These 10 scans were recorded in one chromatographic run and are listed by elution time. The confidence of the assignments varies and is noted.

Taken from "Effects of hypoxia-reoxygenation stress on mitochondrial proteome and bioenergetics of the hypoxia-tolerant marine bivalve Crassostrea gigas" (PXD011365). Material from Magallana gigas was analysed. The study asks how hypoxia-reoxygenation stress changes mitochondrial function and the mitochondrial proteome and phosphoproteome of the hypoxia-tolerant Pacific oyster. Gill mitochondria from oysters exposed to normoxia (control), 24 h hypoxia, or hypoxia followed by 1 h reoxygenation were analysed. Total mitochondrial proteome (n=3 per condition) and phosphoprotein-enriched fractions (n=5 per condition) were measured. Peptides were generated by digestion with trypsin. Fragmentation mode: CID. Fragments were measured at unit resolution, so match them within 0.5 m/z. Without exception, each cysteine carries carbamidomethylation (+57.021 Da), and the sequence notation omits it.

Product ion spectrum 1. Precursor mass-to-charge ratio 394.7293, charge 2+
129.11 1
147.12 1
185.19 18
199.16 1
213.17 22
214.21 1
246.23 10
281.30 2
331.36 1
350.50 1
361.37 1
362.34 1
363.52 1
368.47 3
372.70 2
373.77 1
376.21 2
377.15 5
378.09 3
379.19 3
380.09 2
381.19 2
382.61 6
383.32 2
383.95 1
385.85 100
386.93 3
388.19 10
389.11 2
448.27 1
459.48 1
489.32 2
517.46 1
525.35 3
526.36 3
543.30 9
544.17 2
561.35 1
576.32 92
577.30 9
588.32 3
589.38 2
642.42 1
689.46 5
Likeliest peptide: none found

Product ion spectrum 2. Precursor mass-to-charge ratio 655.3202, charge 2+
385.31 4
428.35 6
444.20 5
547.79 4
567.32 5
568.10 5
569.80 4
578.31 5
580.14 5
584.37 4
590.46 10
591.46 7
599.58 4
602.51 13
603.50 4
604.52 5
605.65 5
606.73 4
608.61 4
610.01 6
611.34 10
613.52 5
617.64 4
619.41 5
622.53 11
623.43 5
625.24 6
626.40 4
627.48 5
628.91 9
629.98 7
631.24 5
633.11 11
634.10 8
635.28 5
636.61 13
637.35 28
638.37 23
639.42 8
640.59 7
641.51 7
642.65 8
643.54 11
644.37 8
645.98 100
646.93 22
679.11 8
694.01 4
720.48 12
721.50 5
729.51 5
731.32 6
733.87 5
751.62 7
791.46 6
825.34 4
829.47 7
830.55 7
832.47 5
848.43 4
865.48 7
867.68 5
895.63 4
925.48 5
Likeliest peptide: not identified

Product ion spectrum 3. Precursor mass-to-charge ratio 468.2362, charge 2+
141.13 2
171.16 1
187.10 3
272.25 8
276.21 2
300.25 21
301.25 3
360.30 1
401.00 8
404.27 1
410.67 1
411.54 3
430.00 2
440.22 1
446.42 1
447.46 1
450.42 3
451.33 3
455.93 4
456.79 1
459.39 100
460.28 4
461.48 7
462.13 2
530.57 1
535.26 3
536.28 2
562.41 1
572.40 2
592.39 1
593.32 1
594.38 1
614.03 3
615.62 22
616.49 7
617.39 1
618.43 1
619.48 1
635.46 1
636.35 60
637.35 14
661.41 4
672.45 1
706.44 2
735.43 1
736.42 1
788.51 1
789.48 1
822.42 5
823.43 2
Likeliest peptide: IWTMQEK (0.90)
Monoisotopic mass: 934.4582 Da; Backbone bonds with an ion: 4 of 6; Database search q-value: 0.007; Residues the ladder does not order: M4-Q5, E6-K7
Fragment annotation:
141.13 2 ?
171.16 1 ?
187.10 3 ?
272.25 8 a2
276.21 2 y2
300.25 21 b2
301.25 3 ?
360.30 1 ?
401.00 8 ?
404.27 1 ?
410.67 1 ?
411.54 3 ?
430.00 2 ?
440.22 1 ?
446.42 1 ?
447.46 1 ?
450.42 3 ?
451.33 3 ?
455.93 4 ?
456.79 1 ?
459.39 100 precursor-H2O^2
460.28 4 ?
461.48 7 ?
462.13 2 ?
530.57 1 ?
535.26 3 y4
536.28 2 ?
562.41 1 ?
572.40 2 ?
592.39 1 ?
593.32 1 ?
594.38 1 ?
614.03 3 ?
615.62 22 ?
616.49 7 ?
617.39 1 ?
618.43 1 ?
619.48 1 ?
635.46 1 ?
636.35 60 y5
637.35 14 y5+i
661.41 4 ?
672.45 1 ?
706.44 2 ?
735.43 1 ?
736.42 1 ?
788.51 1 ?
789.48 1 ?
822.42 5 y6
823.43 2 y6+i

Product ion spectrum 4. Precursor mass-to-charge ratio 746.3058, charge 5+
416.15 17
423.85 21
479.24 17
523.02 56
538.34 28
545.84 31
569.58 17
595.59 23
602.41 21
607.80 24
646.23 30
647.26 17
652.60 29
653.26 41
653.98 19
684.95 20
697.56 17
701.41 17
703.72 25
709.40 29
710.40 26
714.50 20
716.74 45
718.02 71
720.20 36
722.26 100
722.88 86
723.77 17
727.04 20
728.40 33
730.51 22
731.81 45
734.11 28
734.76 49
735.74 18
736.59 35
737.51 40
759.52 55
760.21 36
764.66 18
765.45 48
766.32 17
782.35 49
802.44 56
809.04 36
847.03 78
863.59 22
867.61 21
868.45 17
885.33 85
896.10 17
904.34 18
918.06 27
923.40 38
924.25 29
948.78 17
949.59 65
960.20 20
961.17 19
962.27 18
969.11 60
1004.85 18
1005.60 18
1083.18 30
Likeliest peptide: no reliable match

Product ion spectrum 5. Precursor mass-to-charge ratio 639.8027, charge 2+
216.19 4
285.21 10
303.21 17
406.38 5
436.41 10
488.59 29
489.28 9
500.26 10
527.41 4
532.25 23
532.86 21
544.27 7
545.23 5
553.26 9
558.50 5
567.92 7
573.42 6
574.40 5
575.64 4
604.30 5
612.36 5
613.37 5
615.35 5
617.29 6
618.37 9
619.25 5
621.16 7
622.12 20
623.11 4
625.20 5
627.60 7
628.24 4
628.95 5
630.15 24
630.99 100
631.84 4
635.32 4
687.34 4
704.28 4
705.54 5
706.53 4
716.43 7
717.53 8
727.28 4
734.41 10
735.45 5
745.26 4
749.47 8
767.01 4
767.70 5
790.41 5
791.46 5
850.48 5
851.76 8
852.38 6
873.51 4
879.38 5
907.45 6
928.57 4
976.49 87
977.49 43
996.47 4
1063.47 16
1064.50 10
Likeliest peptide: SGASPYYFGTTK (0.98)
Monoisotopic mass: 1277.5928 Da; Backbone bonds with an ion: 6 of 11; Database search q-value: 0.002; Residues the ladder does not order: S1-A3, G9-K12
Fragment annotation:
216.19 4 b3
285.21 10 b4-H2O
303.21 17 b4
406.38 5 y4
436.41 10 ?
488.59 29 y8^2
489.28 9 ?
500.26 10 ?
527.41 4 ?
532.25 23 y9^2
532.86 21 ?
544.27 7 ?
545.23 5 ?
553.26 9 y5
558.50 5 ?
567.92 7 ?
573.42 6 ?
574.40 5 ?
575.64 4 ?
604.30 5 ?
612.36 5 ?
613.37 5 ?
615.35 5 ?
617.29 6 ?
618.37 9 ?
619.25 5 ?
621.16 7 ?
622.12 20 ?
623.11 4 ?
625.20 5 ?
627.60 7 ?
628.24 4 ?
628.95 5 ?
630.15 24 ?
630.99 100 precursor-H2O^2
631.84 4 ?
635.32 4 ?
687.34 4 ?
704.28 4 ?
705.54 5 ?
706.53 4 ?
716.43 7 y6
717.53 8 ?
727.28 4 ?
734.41 10 ?
735.45 5 ?
745.26 4 ?
749.47 8 ?
767.01 4 ?
767.70 5 ?
790.41 5 ?
791.46 5 ?
850.48 5 ?
851.76 8 ?
852.38 6 ?
873.51 4 b8
879.38 5 y7
907.45 6 ?
928.57 4 ?
976.49 87 y8
977.49 43 y8+i
996.47 4 ?
1063.47 16 y9
1064.50 10 y9+i

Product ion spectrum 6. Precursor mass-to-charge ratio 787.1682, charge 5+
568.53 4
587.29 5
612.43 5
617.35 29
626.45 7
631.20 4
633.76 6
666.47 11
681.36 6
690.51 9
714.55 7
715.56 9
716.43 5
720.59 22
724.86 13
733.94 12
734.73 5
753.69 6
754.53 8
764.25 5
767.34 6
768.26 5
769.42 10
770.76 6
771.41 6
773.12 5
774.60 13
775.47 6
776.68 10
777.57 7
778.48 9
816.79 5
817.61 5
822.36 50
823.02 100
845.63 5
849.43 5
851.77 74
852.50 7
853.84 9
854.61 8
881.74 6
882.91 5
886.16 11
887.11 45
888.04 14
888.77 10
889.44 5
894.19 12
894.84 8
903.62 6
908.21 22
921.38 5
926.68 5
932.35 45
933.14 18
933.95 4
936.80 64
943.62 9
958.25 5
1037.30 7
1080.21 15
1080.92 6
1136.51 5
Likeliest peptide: unknown

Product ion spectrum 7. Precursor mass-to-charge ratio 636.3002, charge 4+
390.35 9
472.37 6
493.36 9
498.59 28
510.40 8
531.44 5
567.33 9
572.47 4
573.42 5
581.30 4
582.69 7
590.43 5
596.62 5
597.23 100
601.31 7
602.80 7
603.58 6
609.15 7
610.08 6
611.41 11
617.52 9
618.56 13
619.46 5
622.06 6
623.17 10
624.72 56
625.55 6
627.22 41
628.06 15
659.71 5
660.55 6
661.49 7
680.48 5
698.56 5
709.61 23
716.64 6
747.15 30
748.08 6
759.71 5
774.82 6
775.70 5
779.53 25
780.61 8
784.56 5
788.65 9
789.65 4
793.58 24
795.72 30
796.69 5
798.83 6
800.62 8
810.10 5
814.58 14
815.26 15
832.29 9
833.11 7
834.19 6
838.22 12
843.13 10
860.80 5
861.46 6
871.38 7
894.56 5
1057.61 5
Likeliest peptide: unidentified

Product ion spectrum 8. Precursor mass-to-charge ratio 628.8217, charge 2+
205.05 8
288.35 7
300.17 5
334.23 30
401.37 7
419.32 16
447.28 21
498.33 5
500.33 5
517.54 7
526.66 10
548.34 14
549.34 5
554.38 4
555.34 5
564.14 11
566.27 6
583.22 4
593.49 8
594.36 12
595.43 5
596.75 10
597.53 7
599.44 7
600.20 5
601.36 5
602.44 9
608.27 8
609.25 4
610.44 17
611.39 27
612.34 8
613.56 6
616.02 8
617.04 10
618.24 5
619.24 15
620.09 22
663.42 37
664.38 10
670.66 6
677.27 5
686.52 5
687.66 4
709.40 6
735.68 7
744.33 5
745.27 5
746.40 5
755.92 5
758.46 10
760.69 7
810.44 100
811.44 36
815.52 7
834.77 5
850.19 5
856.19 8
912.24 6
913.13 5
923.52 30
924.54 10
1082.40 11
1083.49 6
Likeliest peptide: none found

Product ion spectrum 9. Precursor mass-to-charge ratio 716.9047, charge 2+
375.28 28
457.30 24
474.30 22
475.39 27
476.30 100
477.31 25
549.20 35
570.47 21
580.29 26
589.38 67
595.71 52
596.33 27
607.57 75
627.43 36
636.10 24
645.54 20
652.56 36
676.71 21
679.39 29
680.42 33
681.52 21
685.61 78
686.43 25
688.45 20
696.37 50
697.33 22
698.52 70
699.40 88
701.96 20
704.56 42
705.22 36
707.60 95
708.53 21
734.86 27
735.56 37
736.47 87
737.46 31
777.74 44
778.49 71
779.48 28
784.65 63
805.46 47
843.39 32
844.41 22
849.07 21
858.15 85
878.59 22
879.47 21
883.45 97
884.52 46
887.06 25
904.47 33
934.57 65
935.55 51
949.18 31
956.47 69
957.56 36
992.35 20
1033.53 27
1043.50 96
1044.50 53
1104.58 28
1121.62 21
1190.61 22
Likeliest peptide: none found

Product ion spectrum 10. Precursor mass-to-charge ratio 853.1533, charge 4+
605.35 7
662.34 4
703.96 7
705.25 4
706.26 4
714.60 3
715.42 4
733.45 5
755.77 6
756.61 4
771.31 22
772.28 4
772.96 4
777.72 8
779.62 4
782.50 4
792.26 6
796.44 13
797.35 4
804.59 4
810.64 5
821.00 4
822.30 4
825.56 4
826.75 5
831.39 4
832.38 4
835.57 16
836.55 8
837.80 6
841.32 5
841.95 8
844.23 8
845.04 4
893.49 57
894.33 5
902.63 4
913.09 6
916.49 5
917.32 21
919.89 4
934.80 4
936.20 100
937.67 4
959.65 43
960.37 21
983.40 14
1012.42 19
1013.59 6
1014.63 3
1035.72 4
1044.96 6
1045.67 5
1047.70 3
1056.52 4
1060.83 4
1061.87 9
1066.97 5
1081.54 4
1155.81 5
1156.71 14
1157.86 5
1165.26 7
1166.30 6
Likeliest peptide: not identified